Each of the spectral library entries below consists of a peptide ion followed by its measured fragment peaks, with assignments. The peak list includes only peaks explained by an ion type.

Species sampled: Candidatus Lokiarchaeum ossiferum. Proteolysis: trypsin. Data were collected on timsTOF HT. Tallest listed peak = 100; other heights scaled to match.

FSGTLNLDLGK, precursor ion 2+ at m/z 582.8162
375.17	8	b4-H2O
393.18	11	b4
432.25	17	y4
437.26	6	y8 2+
574.31	7	precursor-NH3 2+
642.35	7	y6-NH3
659.37	55	y6
772.46	55	y7
873.51	11	y8
912.52	6	y9-H2O
930.52	100	y9
999.55	5	y10-H2O
1017.56	66	y10
Posterior probability: 99%

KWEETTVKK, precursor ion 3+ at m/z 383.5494
475.32	72	y4
501.77	75	b8 2+
502.25	100	y8-NH3 2+
510.77	82	y8 2+
573.27	99	b4
576.38	83	y5
674.31	52	b5
705.42	53	y6
816.44	50	y7-H2O
834.45	100	y7
Posterior probability: 95%

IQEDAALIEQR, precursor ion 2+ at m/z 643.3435
343.20	5	a3
371.19	4	b3
432.22	12	y3
486.22	4	b4
545.30	43	y4
577.79	26	y10-H2O 2+
586.80	13	y10 2+
587.31	14	y10 2+ isotope
628.29	9	b6
634.82	5	precursor-NH3 2+
658.39	43	y5
729.43	37	y6
741.37	4	b7
800.47	9	y7
915.49	51	y8
1044.53	100	y9
1155.56	15	y10-NH3
1172.58	4	y10
Posterior probability: 99%

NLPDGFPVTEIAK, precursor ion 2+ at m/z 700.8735
228.13	3	b2
320.13	2	DGF internal
417.18	9	PDGF internal
587.31	100	y11 2+
627.27	4	b6-NH3
643.85	2	y12 2+
757.45	35	y7
904.52	3	y8
961.54	5	y9
962.54	6	y9 isotope
1076.57	6	y10
1173.62	45	y11
Posterior probability: 99%

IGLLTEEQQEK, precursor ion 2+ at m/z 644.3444
480.32	18	b5-H2O
550.28	15	y9-H2O 2+
627.37	6	b6
635.34	8	precursor-H2O 2+
661.31	13	y5
790.36	18	y6
891.40	100	y7
986.48	10	y8-H2O
1004.49	47	y8
1117.58	7	y9
1174.60	9	y10
1175.60	12	y10 isotope
Posterior probability: 99%

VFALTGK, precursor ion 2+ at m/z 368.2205
287.17	4	y3-H2O
305.18	54	y3
318.69	6	y6 2+
400.26	2	y4-H2O
418.27	23	y4
433.25	4	FALT internal
489.30	100	y5
618.36	3	y6-H2O
636.37	73	y6
Posterior probability: 98%